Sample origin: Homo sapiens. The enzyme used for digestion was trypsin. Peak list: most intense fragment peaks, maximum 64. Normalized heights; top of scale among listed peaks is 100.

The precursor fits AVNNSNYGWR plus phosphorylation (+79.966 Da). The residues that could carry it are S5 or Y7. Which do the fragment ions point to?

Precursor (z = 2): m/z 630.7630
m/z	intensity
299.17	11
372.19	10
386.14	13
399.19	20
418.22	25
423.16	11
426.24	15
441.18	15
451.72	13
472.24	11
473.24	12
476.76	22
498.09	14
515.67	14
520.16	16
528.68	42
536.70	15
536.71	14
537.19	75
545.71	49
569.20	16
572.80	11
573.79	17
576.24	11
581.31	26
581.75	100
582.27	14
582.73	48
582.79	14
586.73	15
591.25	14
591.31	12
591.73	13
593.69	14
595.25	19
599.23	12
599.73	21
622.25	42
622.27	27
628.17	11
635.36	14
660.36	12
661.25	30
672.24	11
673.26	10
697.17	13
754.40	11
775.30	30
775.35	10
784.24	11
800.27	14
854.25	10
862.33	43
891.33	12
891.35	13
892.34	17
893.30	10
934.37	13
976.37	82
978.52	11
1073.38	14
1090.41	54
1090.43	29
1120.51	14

The site turns out to be Y7: AVNNSNY[Phospho]GWR. Agreement with y4 at 661.25 and y5 at 775.30 is found for Y7 but not for S5.

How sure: almost certain
Annotation: 418.22: y3, 423.16: y6-17^2, 536.70: y8-18^2, 537.19: y8-17^2, 545.71: y8^2, 582.27: b6-18, 586.73: y9-17^2, 595.25: y9^2, 622.25: precursor-17^2, 661.25: y4, 775.30: y5, 862.33: y6, 976.37: y7, 1073.38: y8-17, 1090.41: y8